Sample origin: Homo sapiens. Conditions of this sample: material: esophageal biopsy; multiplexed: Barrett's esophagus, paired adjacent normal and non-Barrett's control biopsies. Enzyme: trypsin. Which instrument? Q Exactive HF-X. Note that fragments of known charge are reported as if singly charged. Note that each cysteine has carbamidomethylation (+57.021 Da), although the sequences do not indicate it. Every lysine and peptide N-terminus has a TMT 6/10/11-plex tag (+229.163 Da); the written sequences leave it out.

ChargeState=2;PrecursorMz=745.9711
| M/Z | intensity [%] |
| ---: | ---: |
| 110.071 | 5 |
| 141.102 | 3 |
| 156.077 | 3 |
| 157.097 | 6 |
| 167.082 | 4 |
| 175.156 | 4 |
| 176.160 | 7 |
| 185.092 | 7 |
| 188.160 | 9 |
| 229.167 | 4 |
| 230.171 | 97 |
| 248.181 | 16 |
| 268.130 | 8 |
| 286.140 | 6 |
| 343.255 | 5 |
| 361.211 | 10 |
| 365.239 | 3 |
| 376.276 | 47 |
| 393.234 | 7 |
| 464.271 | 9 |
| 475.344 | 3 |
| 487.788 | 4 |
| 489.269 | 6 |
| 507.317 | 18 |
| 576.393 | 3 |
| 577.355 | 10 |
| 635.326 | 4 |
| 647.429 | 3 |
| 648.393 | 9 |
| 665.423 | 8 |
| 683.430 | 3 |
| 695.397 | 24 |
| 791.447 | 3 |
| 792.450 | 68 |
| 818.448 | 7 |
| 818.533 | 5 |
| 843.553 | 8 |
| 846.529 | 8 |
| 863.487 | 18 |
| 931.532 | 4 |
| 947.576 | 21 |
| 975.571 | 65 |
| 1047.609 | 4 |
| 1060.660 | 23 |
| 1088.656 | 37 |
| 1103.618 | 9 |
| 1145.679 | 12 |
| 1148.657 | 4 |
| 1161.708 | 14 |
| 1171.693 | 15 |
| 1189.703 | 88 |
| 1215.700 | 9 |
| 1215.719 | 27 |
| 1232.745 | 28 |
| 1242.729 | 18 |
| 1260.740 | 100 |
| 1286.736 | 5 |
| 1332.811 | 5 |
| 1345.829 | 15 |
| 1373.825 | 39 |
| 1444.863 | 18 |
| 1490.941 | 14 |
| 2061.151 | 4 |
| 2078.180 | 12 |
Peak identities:
m/z 376.276: y1
m/z 475.344: y2
m/z 576.393: y3
m/z 647.429: y4
m/z 843.553: y6
m/z 393.234: b1
m/z 464.271: b2
m/z 577.355: b3
m/z 648.393: b4
m/z 365.239: a1
m/z 1490.941: parent
m/z 230.171: cleaved tag
Potential peptides:
  YALAPVATVK - strong
Modified residues: only the fixed ones | Molecular formula: C65[13C]8H121N13[15N]2O17 | Precursor mass error: +0.2 ppm | Explained intensity: 20% | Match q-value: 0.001 | Species: Homo sapiens | Precursor neutral mass: 1489.928 Da | Specificity: one end was not made by the enzyme | Order taken from the database: P5-V6